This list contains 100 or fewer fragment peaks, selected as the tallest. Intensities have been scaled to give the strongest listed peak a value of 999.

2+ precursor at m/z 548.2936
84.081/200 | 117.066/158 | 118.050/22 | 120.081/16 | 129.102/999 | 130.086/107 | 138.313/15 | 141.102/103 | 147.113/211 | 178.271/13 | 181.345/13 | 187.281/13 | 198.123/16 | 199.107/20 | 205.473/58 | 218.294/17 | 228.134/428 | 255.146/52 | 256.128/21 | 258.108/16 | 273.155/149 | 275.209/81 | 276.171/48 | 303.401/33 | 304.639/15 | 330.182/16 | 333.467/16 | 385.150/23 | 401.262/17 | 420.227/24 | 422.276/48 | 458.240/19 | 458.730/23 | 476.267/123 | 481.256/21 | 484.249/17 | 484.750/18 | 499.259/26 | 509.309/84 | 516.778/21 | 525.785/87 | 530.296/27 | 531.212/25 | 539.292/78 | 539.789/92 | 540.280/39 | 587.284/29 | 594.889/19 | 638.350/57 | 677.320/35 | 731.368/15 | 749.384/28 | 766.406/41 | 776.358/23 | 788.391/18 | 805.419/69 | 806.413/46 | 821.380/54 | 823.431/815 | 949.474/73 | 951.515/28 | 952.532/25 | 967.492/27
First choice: (cam)-SKGQESFKK
Estimated probability: 75%
Neutral mass: 1094.573 Da
Annotation:
84.081  imm(K-17)
117.066  a1
120.081  imm(F)
129.102  y1-18
130.086  y1-17
147.113  y1
255.146  b2-18
256.128  b2-17
258.108  int. QE
273.155  b2
275.209  y2
276.171  int. FK
330.182  b3
422.276  y3
458.240  b4
476.267  y8(2+)
509.309  y4
539.292  parent-18(2+)
539.789  parent-18(2+) 13C
587.284  b5
638.350  y5
749.384  y6-17
766.406  y6
805.419  y7-18
806.413  y7-17
821.380  b7
823.431  y7
949.474  b8
951.515  y8

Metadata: The sample was obtained from Homo sapiens. Digestion: trypsin. MS/MS on Q Exactive HF, fragmentation by HCD.